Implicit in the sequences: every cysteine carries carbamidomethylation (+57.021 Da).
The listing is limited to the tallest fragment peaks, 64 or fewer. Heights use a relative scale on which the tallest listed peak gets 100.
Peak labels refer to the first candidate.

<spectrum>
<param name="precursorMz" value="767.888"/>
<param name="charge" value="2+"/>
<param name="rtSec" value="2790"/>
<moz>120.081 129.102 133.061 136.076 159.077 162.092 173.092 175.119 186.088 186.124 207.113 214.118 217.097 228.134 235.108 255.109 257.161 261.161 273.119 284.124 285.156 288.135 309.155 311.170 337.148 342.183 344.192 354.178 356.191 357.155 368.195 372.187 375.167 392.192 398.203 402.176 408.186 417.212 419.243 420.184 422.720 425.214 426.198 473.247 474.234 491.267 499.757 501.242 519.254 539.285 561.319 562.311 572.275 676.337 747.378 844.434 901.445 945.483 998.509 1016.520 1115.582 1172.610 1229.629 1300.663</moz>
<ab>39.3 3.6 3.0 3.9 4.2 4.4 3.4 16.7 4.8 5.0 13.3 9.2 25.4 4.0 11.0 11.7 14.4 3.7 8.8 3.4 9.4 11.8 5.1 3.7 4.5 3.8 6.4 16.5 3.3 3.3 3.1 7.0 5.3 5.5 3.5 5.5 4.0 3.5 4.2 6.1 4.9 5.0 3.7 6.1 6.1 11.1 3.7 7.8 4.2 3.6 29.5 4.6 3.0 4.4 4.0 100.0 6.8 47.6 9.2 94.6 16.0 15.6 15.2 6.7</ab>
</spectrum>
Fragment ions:
imm F	120.081
internal SA	159.077
internal AT	173.092
y(1)	175.119
internal AGG	186.088
a(2)	207.113
internal GGV	214.118
b(2)-18	217.097
internal GVA	228.134
b(2)	235.108
internal SAGG	273.119
internal PAD	284.124
internal AGGV	285.156
b(3)-18	288.135
a(5)	392.192
b(5)-18	402.176
y(3)	419.243
b(5)	420.184
y(8)^2	422.720
internal PADAA	426.198
y(9)^2	473.247
y(10)-18^2	499.757
b(6)-18	501.242
b(6)	519.254
internal PADAAL	539.285
y(5)	561.319
b(7)-18	572.275
y(6)	676.337
y(7)	747.378
y(8)	844.434
y(9)	945.483
y(10)-18	998.509
y(10)	1016.520
y(11)	1115.582
y(12)	1172.610
b(14)	1229.629
y(14)	1300.663
First choice: FSAGGVATPADAALMR 99%
Modifications: none
Formula: C66H107N19O21S
Explained intensity: 78%
Cleavages seen: 12 of 15
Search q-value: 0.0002
Neutral mass: 1533.761 Da
Order taken from the database: F1-S2, A3-G4

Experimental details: Digestion of the proteins employed trypsin. Instrument used: Q Exactive HF. Fragmentation used: HCD.